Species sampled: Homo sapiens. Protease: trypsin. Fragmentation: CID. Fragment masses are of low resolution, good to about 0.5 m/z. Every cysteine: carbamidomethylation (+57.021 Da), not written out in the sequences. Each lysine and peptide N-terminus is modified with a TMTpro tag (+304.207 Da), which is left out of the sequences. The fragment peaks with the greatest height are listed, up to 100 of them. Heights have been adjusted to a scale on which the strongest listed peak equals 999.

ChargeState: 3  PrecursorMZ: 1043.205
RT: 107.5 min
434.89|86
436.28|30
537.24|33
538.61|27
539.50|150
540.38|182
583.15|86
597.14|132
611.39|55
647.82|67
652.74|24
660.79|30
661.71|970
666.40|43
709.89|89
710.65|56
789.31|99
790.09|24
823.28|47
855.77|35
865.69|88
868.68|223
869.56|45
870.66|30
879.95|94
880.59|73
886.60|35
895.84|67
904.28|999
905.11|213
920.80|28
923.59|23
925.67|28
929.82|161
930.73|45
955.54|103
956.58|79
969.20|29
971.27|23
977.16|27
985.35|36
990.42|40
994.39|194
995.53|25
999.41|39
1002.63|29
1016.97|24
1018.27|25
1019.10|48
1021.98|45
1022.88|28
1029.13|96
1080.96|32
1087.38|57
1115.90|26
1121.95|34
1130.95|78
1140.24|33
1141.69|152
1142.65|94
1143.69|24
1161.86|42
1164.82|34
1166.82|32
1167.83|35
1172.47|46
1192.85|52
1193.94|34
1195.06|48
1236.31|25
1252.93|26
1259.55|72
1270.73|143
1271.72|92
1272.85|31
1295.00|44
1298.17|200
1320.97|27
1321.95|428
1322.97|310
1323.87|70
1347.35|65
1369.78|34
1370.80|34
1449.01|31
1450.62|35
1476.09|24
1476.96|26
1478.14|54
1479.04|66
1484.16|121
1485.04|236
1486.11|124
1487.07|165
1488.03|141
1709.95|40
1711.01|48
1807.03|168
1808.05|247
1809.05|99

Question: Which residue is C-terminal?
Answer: The residue is arginine (R).

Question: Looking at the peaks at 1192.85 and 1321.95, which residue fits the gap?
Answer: It works out to 129.10, which fits glutamate (E) (residue mass 129.04).

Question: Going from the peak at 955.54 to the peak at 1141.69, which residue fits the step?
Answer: Delta = 186.15; match: tryptophan (W) (residue mass 186.08).

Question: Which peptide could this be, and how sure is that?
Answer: MKPNIEPPENVEWSGAEASMFR
Confidence: 99%
Could also be: -

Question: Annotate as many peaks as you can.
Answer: 434.89 b2++ or y8++ | 540.38 y4 | 597.14 b5++ | 611.39 y5 | 661.71 b6++ | 855.77 y15++ | 868.68 b2 | 869.56 b2 iso1 | 904.28 y16++ | 929.82 b11++ | 955.54 y9 | 956.58 y9 iso1 | 994.39 b12++ | 1087.38 b13++ | 1141.69 y10 | 1142.65 y10 iso1 | 1192.85 b5 | 1193.94 b5 iso1 | 1270.73 y11 | 1271.72 y11 iso1 | 1295.00 b18++ | 1321.95 b6 | 1322.97 b6 iso1 | 1369.78 y12 | 1370.80 y12 iso1 | 1709.95 y15 | 1711.01 y15 iso1 | 1807.03 y16

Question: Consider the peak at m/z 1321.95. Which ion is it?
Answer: For m/z 1321.95, the assignment is b6: the first 6 residues (MKPNIE), charge 1+.

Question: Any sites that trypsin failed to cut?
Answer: Missed sites: 0.

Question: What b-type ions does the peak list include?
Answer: b2, b5, b6, b11, b12, b13 and b18.

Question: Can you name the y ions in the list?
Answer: y4, y5, y9, y10, y11, y12, y15 and y16.